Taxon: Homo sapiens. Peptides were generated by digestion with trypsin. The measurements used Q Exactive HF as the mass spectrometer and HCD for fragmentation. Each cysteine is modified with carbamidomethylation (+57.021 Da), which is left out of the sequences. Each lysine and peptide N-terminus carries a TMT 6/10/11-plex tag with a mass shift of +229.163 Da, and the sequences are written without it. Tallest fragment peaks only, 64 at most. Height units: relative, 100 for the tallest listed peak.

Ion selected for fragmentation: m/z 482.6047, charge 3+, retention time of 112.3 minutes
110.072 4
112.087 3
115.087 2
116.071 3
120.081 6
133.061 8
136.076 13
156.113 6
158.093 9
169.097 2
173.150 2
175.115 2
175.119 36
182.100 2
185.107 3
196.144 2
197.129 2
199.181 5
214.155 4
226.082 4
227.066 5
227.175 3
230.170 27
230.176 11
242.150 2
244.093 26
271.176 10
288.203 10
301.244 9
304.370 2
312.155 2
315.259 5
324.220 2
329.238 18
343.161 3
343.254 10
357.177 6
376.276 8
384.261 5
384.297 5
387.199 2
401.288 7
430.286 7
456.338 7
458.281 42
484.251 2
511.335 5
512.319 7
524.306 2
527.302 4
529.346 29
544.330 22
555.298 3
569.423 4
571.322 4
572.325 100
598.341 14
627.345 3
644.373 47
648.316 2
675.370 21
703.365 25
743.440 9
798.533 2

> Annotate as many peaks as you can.
imm(R-17) at 112.087, y1-17 at 158.093, y1 at 175.119, internal LL-28 at 199.181, internal QL-28 at 214.155, internal EN-18 at 226.082, internal LL at 227.175, cleaved tag at 230.170, internal QL at 242.150, internal EN at 244.093, y2-17 at 271.176, y2 at 288.203, a1 at 301.244, b1 at 329.238, internal VDQ at 343.161, internal DQL at 357.177, y3-17 at 384.261, y3 at 401.288, a2 at 430.286, b2 at 458.281, y4-18 at 511.335, y4-17 at 512.319, y4 at 529.346, a3 at 544.330, b3-17 at 555.298, b3 at 572.325, y5-17 at 627.345, y5 at 644.373, a4 at 675.370, b4 at 703.365, y6 at 743.440

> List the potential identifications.
#1 VENMVDQLLR | near certain